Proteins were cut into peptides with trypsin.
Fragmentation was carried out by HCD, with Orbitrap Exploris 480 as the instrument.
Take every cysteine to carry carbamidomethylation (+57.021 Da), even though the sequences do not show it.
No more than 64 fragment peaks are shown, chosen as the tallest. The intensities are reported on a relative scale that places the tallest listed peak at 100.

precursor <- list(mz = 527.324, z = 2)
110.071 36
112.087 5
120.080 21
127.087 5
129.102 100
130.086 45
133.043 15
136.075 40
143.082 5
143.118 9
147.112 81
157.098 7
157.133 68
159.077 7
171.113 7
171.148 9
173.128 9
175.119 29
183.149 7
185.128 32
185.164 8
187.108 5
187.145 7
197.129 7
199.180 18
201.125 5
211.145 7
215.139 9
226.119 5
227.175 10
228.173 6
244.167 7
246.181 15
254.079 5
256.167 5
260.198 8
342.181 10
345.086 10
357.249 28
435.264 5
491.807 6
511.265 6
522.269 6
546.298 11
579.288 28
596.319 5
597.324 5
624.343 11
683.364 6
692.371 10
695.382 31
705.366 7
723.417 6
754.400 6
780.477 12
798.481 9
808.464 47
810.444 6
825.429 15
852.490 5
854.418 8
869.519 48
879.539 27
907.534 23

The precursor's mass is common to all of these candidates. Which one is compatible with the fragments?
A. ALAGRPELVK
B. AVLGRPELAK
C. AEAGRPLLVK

Best fit: A
How many b and y ions match? 11 for A, 5 for B and 6 for C.

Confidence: almost certain, 99%
Marked peaks: 112.087 is imm R-NH3, 129.102 is y1-H2O, 130.086 is y1-NH3, 147.112 is y1, 157.133 is a2, 185.128 is b2, 228.173 is a3, 246.181 is y2, 256.167 is b3, 435.264 is y8++, 491.807 is y9++, 695.382 is b7, 780.477 is y7-H2O, 798.481 is y7, 808.464 is b8, 852.490 is y8-NH3, 869.519 is y8, 879.539 is a9, 907.534 is b9